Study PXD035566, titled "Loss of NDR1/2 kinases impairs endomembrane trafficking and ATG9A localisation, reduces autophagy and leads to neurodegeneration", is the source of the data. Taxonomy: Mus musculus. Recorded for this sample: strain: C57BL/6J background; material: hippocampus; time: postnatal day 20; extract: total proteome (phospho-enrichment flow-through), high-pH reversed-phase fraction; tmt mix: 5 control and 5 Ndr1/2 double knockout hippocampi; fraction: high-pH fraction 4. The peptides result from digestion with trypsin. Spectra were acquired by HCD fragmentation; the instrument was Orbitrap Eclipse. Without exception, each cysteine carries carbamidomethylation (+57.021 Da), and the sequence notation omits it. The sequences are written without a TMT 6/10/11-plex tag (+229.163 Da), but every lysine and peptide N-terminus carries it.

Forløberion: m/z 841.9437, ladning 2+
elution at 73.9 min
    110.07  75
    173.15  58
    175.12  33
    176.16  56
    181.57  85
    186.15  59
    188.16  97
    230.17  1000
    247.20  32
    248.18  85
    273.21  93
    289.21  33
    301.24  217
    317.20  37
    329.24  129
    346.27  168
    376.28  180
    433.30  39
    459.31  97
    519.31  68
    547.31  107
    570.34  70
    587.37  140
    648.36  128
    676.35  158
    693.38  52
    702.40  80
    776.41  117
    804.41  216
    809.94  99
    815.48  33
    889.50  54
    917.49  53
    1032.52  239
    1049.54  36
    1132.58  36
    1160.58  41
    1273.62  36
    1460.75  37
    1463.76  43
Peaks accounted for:
- 376.28: y1
- 329.24: b1
- 547.31: b2
- 676.35: b3
- 804.41: b4
- 917.49: b5
- 1032.52: b6
- 1160.58: b7
- 459.31: y2-CH4SO
- 587.37: y3-CH4SO
- 702.40: y4-CH4SO
- 815.48: y5-CH4SO
- 301.24: a1
- 519.31: a2
- 648.36: a3
- 776.41: a4
- 889.50: a5
- 1132.58: a7
- 809.94: precursor-CH4SO++
- 230.17: tag ion
Sequence: VW[Dioxidation]EQIDQM[Oxidation]K, probability 0.90
PTMs: dioxidation on W2 and oxidation on M8
Chemical formula: C68[13C]8H121N15[15N]2O23S
Error: -1.3 ppm
Intensity explained: 72%
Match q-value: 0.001
Protein's organism: Mus musculus